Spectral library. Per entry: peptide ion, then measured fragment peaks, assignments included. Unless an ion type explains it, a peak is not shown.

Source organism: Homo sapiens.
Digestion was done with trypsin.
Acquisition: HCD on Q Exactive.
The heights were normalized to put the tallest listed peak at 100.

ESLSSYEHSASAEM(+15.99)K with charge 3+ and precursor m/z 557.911
102.055|25.0 <a1>
110.071|25.9 <immonium H>
129.102|30.8 <y1-H2O>
130.086|9.0 <y1-NH3>
136.075|42.6 <immonium Y>
147.112|19.7 <y1>
173.128|33.0 <int. SL-CO>
189.087|20.2 <a2>
199.071|35.7 <b2-H2O>
201.123|17.2 <int. SL>
217.082|16.3 <b2>
223.107|14.0 <int. SY-CO>
230.150|21.1 <y2-CH4SO>
251.102|7.5 <int. SY>
267.108|8.8 <int. EH>
294.147|49.2 <y2>
312.155|17.2 <b3-H2O>
399.187|14.5 <b4-H2O>
406.698|17.8 <y8-CH4SO 2+>
429.692|11.2 <y8-H2O 2+>
438.697|39.2 <y8 2+>
494.214|14.2 <y9-H2O 2+>
503.217|13.0 <y9 2+>
517.260|9.0 <y5-CH4SO>
552.750|15.2 <y10-CH4SO 2+>
576.241|10.3 <y10-NH3 2+>
581.260|18.2 <y5>
584.749|28.1 <y10 2+>
588.299|10.3 <y6-CH4SO>
596.266|29.4 <y11-CH4SO 2+>
619.260|11.5 <y11-H2O 2+>
628.265|55.1 <y11 2+>
639.782|59.2 <y12-CH4SO 2+>
652.296|17.6 <y6>
662.775|18.8 <y12-H2O 2+>
671.781|100.0 <y12 2+>
675.329|29.1 <y7-CH4SO>
696.325|11.6 <y13-CH4SO 2+>
728.322|12.7 <y13 2+>
739.328|48.5 <y7>
812.387|20.4 <y8-CH4SO>
876.386|30.9 <y8>
941.430|8.9 <y9-CH4SO>
1005.430|12.8 <y9>
Estimated confidence: firm, 99%